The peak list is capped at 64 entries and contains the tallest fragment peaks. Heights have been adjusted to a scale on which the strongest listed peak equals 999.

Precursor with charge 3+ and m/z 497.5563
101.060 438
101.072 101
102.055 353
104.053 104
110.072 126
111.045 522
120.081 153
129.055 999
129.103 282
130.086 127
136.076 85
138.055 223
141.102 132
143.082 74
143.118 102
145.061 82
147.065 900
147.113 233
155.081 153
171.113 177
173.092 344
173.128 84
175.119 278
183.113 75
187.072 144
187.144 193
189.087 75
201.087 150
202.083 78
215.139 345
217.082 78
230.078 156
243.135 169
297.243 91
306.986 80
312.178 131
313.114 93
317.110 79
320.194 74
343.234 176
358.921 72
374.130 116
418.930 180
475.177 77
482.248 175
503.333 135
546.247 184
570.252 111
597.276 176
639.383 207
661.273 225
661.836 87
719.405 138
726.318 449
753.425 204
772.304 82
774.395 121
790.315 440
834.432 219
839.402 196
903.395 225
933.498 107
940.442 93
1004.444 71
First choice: IGSNDTIEDSM[+15.9949]HR
Confidence: secure
Modifications: oxidation on M11 | Formula: C58H95N19O25S | Calculated monoisotopic mass: 1489.6467 Da | Mass error: +0.2 ppm | Backbone bonds with an ion: 8 of 12 | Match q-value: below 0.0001 | Source protein: Serine/threonine-protein kinase polo (polo, P52304) | Location: 297-309 | Protein's organism: Drosophila melanogaster
Interpreted peaks:
101.060 438 unassigned
101.072 101 unassigned
102.055 353 imm E
104.053 104 imm M
110.072 126 imm H
111.045 522 unassigned
120.081 153 unassigned
129.055 999 unassigned
129.103 282 unassigned
130.086 127 unassigned
136.076 85 unassigned
138.055 223 unassigned
141.102 132 unassigned
143.082 74 unassigned
143.118 102 a(2)
145.061 82 unassigned
147.065 900 unassigned
147.113 233 unassigned
155.081 153 unassigned
171.113 177 b(2)
173.092 344 unassigned
173.128 84 unassigned
175.119 278 y(1)
183.113 75 unassigned
187.072 144 unassigned
187.144 193 unassigned
189.087 75 unassigned
201.087 150 unassigned
202.083 78 unassigned
215.139 345 unassigned
217.082 78 unassigned
230.078 156 unassigned
243.135 169 unassigned
297.243 91 unassigned
306.986 80 unassigned
312.178 131 y(2)
313.114 93 unassigned
317.110 79 unassigned
320.194 74 unassigned
343.234 176 unassigned
358.921 72 unassigned
374.130 116 unassigned
418.930 180 unassigned
475.177 77 unassigned
482.248 175 y(4)-CH4SO
503.333 135 unassigned
546.247 184 y(4)
570.252 111 b(6)-H2O
597.276 176 y(5)-CH4SO
639.383 207 unassigned
661.273 225 y(5)
661.836 87 unassigned
719.405 138 unassigned
726.318 449 y(6)-CH4SO
753.425 204 unassigned
772.304 82 y(6)-H2O
774.395 121 unassigned
790.315 440 y(6)
834.432 219 unassigned
839.402 196 y(7)-CH4SO
903.395 225 y(7)
933.498 107 unassigned
940.442 93 unassigned
1004.444 71 y(8)

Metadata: The sample is from Drosophila melanogaster. Peptides were generated by digestion with trypsin. How were the spectra acquired? On Q Exactive, using HCD.